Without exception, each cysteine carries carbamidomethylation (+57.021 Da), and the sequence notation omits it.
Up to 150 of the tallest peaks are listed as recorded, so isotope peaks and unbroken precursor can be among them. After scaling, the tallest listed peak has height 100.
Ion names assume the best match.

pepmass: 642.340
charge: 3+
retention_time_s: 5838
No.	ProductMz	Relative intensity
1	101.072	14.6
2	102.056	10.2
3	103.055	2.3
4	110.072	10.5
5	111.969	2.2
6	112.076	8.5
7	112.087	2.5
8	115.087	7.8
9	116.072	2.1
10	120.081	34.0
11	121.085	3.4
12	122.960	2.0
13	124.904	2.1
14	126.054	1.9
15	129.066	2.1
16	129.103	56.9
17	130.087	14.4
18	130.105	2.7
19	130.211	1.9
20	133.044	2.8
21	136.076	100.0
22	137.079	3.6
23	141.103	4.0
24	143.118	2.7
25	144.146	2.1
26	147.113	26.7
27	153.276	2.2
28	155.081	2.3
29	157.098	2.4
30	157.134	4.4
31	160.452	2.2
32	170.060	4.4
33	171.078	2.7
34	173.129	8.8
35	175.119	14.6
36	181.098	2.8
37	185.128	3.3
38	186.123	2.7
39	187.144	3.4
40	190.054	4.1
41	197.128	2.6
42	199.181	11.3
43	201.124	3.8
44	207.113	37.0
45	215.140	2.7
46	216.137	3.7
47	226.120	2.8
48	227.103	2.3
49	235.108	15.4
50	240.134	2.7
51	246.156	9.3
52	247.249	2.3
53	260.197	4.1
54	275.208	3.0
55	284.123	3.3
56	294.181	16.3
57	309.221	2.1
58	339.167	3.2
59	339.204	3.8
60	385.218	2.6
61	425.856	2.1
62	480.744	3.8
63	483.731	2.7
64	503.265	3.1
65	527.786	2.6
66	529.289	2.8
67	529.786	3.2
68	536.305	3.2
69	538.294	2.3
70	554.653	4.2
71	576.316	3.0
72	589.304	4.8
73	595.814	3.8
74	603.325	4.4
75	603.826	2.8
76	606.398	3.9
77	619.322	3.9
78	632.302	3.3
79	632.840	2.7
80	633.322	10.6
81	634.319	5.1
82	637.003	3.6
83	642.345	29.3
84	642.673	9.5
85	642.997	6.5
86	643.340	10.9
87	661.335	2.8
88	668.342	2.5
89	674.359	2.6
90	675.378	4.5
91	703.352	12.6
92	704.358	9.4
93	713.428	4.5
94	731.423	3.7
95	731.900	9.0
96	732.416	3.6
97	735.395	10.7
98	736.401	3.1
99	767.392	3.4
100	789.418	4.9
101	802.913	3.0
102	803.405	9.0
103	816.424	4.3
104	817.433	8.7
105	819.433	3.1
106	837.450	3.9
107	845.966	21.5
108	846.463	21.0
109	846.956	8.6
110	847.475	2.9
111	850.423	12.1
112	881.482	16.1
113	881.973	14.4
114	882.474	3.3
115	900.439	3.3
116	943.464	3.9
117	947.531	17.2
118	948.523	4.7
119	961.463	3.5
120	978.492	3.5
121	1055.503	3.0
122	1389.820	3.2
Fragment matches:
101.072: Imm-Q
102.056: Imm-E
112.087: Imm-R-NH3
120.081: Imm-F
121.085: Imm-F M+1
129.103: y1-H2O
130.087: y1-NH3
130.105: y1-H2O M+1
136.076: Imm-Y
137.079: Imm-Y M+1
147.113: y1
157.134: internal AL-CO
173.129: internal IS-CO
185.128: internal AL
201.124: internal IS
207.113: a2
216.137: internal SK
235.108: b2
294.181: y2
385.218: internal LDR
480.744: y8-H2O++
529.289: b9-H2O++
529.786: b9-NH3++
536.305: y4
538.294: b9++
595.814: b10++
619.322: b5
642.345: precursor+++
731.900: y12++
732.416: b6
735.395: y6
736.401: y6 M+1
789.418: y13++
816.424: b14++
819.433: b7
837.450: y14-NH3++
845.966: y14++
846.463: y14++ M+1
850.423: y7
881.482: y15++
947.531: b8
961.463: y8-NH3
978.492: y8
Best hit: YALDRISKQDAQELFK
Conf.: almost certain, 99%
Molecular formula: C86H137N23O27 | Calculated monoisotopic mass: 1924.0054 Da | Share of listed intensity explained: 61% | Cleavages seen: 13 of 15 | Protein match: Crooked neck-like protein 1 (CRNKL1, Q9BZJ0) | Protein positions: 438-453 | Protein's organism: Homo sapiens | Precursor neutral mass: 1923.998 Da | Residues whose order the peaks leave open: A11-Q12, E13-L14

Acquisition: This sample is of Homo sapiens origin. Sample details: material: peripheral blood mononuclear cells; treatment: inflammatory stimulation plus dexamethasone; extract: nuclear proteins; method: Q Exactive LC-MS/MS. The peptides come from proteins digested with trypsin. Fragmentation by HCD.